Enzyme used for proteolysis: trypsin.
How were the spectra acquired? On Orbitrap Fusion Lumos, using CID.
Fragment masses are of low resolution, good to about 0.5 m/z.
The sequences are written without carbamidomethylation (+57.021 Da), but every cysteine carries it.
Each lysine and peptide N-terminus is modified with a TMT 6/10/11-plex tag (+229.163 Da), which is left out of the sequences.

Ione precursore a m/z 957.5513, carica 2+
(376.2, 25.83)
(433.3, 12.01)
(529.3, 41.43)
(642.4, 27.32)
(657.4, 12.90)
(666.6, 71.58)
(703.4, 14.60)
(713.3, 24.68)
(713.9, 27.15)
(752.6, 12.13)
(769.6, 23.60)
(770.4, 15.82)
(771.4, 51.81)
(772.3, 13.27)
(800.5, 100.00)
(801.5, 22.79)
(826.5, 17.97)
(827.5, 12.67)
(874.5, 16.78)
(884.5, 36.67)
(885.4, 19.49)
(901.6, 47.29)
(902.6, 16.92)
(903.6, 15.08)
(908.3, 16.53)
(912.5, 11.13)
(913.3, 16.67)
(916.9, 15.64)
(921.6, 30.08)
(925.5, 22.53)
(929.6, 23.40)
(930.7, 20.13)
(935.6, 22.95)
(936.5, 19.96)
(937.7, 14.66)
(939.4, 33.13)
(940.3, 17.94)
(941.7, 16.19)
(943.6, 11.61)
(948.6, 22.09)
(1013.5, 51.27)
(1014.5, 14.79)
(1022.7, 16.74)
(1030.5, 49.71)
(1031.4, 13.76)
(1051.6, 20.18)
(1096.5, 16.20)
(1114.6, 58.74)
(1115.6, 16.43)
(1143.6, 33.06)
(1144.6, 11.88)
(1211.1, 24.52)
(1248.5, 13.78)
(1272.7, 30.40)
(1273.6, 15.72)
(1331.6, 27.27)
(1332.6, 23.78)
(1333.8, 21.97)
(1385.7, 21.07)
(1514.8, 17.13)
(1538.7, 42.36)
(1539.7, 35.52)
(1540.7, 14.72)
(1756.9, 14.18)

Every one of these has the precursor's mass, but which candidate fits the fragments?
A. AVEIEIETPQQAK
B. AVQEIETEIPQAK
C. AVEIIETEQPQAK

It's A: AVEIEIETPQQAK. Matched fragment ions of the b and y series: 16 for A, 6 for B and 12 for C.

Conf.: almost certain, 99%
Assigned peaks: [(376.2, "y1"), (529.3, "b3"), (642.4, "b4"), (703.4, "y4"), (771.4, "b5"), (772.3, "b5 isotope"), (800.5, "y5"), (801.5, "y5 isotope"), (884.5, "b6"), (885.4, "b6 isotope"), (901.6, "y6"), (902.6, "y6 isotope"), (948.6, "precursor-H2O++"), (1013.5, "b7"), (1014.5, "b7 isotope"), (1030.5, "y7"), (1031.4, "y7 isotope"), (1096.5, "b8-H2O"), (1114.6, "b8"), (1115.6, "b8 isotope"), (1143.6, "y8"), (1144.6, "y8 isotope"), (1272.7, "y9"), (1273.6, "y9 isotope"), (1385.7, "y10"), (1514.8, "y11"), (1538.7, "b12"), (1539.7, "b12 isotope")]